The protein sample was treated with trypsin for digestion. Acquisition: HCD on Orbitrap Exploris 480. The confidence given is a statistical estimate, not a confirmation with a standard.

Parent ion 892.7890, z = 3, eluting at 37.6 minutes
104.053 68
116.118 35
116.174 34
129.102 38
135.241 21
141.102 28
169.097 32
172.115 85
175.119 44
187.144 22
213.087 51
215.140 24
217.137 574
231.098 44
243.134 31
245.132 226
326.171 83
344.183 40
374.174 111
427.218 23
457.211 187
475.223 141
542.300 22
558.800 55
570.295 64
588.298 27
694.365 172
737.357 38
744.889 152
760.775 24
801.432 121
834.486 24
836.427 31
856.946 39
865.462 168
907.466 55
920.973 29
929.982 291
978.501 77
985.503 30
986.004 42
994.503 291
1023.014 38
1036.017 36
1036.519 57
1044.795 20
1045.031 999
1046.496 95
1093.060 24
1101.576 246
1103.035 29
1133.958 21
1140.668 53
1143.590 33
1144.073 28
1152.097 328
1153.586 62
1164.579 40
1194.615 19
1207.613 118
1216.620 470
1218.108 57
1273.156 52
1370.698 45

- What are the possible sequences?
  MIETITEEQLTPQQAEFWVRAR - 99%

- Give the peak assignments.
  1045.031  y17++
217.137  a2
1216.620  y20++
1152.097  y19++
994.503  y16++
929.982  y15++
1101.576  y18++
245.132  b2
457.211  b4-H2O
694.365  y11++
865.462  y14++
744.889  y12++
475.223  b4
801.432  y13++
1207.613  y20-H2O++
374.174  b3
326.171  IET-H2O internal
104.053  immonium M
570.295  b5-H2O
1036.519  y17-NH3++
1273.156  y21++
213.087  ET-H2O internal
1370.698  y11-NH3
175.119  y1
231.098  ET internal
986.004  y16-H2O++ 13C
344.183  IET internal
856.946  y14-NH3++
1036.017  y17-H2O++
1143.590  y19-NH3++
243.134  IE internal
985.503  y16-H2O++
920.973  y15-H2O++
1093.060  y18-NH3++
215.140  TI internal
187.144  TI-CO internal

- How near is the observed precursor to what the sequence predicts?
  The computed m/z is 892.7865; the error is therefore +2.8 ppm.

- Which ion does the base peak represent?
  The peak at m/z 1045.031 is the ion y17++, which here means the last 17 residues (TEEQLTPQQAEFWVRAR), charge 2+.

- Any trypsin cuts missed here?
  1, C-terminal to R20.

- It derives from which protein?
  Tetratricopeptide repeat protein (Amuc_1443, B2UKZ2), residues 1 to 22.